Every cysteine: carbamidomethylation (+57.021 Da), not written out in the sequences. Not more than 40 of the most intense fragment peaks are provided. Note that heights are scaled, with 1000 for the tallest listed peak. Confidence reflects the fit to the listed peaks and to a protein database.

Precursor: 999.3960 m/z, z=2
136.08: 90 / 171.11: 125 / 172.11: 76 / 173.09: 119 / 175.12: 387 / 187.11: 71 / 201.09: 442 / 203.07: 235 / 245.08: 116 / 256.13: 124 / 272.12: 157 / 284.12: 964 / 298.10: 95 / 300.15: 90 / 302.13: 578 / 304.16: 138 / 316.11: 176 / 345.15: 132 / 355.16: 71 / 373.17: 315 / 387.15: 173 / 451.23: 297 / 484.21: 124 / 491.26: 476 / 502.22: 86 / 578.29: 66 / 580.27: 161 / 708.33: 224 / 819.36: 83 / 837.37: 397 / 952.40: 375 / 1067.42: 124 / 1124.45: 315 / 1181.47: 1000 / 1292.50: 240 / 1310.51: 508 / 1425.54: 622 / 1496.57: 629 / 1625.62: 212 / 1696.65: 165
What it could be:
* DSVAEADEGGDDEQEFER, probability 0.99
Molecular formula: C79H116N22O39 | Precursor error: +0.2 ppm | Bonds covered: 16 of 17 | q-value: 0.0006 | Protein: Gelsolin-like isoform X1 (LOC118281011, A0A9R0F2N5) | Species: Spodoptera frugiperda
Annotated peaks: int VA 171.11, int AE-CO 173.09, y1 175.12, int SV 187.11, int AE 201.09, b2 203.07, int DE 245.08, int AEA 272.12, b3-H2O 284.12, int EAD-H2O 298.10, int VAE 300.15, b3 302.13, y2 304.16, int EAD 316.11, b4-H2O 355.16, b4 373.17, int EQE 387.15, y3 451.23, b5-H2O 484.21, b5 502.22, y4 580.27, y5 708.33, y6-H2O 819.36, y6 837.37, y7 952.40, y8 1067.42, y9 1124.45, y10 1181.47, y11-H2O 1292.50, y11 1310.51, y12 1425.54, y13 1496.57, y14 1625.62, y15 1696.65

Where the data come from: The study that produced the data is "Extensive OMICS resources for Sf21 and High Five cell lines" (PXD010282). Species in the dataset: Spodoptera frugiperda and Trichoplusia ni. Sample conditions: strain: Sf21; material: cells; extract: tryptic peptides, high pH reversed-phase prefractionated; method: MaxQuant Andromeda peak list, HCD FTMS. Cleavage enzyme: trypsin. Processing: isotope clusters collapsed and converted to charge 1; other peaks left as measured.